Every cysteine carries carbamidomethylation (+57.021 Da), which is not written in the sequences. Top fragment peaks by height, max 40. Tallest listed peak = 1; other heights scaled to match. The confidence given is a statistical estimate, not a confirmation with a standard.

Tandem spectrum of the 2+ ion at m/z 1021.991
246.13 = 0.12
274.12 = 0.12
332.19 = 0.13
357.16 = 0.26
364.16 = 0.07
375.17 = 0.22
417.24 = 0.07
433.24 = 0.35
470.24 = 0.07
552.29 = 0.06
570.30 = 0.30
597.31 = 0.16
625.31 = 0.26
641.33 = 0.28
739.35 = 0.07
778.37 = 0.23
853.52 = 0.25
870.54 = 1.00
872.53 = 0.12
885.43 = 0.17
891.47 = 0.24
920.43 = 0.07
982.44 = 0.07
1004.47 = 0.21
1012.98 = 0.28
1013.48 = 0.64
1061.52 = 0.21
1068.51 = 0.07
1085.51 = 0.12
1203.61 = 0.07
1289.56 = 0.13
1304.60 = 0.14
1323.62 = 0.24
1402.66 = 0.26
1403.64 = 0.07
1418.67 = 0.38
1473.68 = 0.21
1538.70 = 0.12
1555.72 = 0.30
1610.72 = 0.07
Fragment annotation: 332.19 is y3 +QGK; 433.24 is y4 +T; 570.30 is y5 +H; 641.33 is y6 +A; 1061.52 is y10; 1304.60 is y12 +NE; 1418.67 is y13 +N; 1555.72 is y14 +H; 778.37 is y14^2; 885.43 is y16^2 +TL; 274.12 is b2 +CL; 375.17 is b3 +T; 625.31 is b5 +LH; 739.35 is b6 +N; 982.44 is b8 +NE; 1289.56 is b11 +GSY; 1402.66 is b12 +L; 1473.68 is b13 +A; 1610.72 is b14 +H; 920.43 is b16^2 +TQ; 552.29 is y5-H2O; 1538.70 is y14-NH3; 357.16 is b3-H2O; 470.24 is b4-H2O; 246.13 is a2; 597.31 is a5; 1012.98 is precursor-H2O^2; 1013.48 is precursor-NH3^2
Match: CLTLHNNEGSYLAHTQGK
Chance of being right: 99%
Molecular formula: C86H135N27O29S
Matched intensity: 69%
Bond coverage: 12 of 17
Protein: Splicing factor 3A subunit 2 (SF3A2, Q15428)
Observed mass: 2041.967 Da

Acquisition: The specimen is from Homo sapiens. The spectra were recorded with HCD fragmentation.